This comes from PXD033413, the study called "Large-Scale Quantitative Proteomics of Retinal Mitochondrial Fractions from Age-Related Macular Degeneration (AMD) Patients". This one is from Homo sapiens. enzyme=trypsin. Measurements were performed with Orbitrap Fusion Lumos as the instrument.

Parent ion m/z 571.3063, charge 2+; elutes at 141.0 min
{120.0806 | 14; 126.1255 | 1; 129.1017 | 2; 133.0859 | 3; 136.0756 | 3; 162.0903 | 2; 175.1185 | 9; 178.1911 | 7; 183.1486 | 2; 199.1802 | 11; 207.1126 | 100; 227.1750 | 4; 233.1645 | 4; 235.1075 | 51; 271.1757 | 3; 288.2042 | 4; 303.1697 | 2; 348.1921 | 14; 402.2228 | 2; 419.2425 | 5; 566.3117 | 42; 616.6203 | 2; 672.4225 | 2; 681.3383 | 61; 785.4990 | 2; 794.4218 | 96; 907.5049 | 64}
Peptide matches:
- SFILDFMLR (70%)
- SFLLDFMLR (30%)
Observed mass: 1140.598 Da
Explained peaks (top candidate):
{120.0806 | 14 (Imm-F); 126.1255 | 1 (unknown); 129.1017 | 2 (unknown); 133.0859 | 3 (unknown); 136.0756 | 3 (unknown); 162.0903 | 2 (unknown); 175.1185 | 9 (y1); 178.1911 | 7 (unknown); 183.1486 | 2 (unknown); 199.1802 | 11 (internal IL-CO); 207.1126 | 100 (a2); 227.1750 | 4 (internal IL); 233.1645 | 4 (unknown); 235.1075 | 51 (b2); 271.1757 | 3 (y2-NH3); 288.2042 | 4 (y2); 303.1697 | 2 (unknown); 348.1921 | 14 (b3); 402.2228 | 2 (unknown); 419.2425 | 5 (y3); 566.3117 | 42 (y4); 616.6203 | 2 (unknown); 672.4225 | 2 (unknown); 681.3383 | 61 (y5); 785.4990 | 2 (unknown); 794.4218 | 96 (y6); 907.5049 | 64 (y7)}